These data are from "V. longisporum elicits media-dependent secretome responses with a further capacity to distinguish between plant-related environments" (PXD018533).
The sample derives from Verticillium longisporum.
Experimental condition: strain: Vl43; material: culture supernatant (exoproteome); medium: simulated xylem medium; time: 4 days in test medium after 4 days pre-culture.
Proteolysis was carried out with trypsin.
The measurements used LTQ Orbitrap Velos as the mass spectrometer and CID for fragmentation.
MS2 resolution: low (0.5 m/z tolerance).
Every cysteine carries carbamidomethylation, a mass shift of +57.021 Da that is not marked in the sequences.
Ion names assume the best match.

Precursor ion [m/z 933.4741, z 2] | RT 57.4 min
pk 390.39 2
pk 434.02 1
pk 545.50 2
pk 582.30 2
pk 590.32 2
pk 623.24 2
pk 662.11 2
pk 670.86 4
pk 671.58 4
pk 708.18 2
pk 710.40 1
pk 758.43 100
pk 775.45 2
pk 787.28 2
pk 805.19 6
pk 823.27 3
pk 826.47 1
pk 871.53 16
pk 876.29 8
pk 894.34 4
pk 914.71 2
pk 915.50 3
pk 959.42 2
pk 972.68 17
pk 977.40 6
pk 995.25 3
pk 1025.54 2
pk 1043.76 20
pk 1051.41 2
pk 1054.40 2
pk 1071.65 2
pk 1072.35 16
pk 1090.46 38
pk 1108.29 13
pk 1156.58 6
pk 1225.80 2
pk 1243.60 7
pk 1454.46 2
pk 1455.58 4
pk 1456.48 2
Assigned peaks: 390.39 y4; 590.32 y6; 758.43 y8; 871.53 y9; 972.68 y10; 1043.76 y11; 1156.58 y12; 1243.60 y13; 623.24 b5; 823.27 b7; 894.34 b8; 995.25 b9; 1108.29 b10; 1025.54 y11-H2O; 805.19 b7-H2O; 876.29 b8-H2O; 977.40 b9-H2O; 1090.46 b10-H2O
Best match: TYDGWSLATIPASIASGR (90%)
Modified residues: none
Precursor mass error: +0.9 ppm
Intensity explained: 80%
Bond coverage: 8 of 17
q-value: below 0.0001
Observed mass: 1864.934 Da
Order not shown by the fragments: T1-W5, P11-A12, S13-I14, A15-R18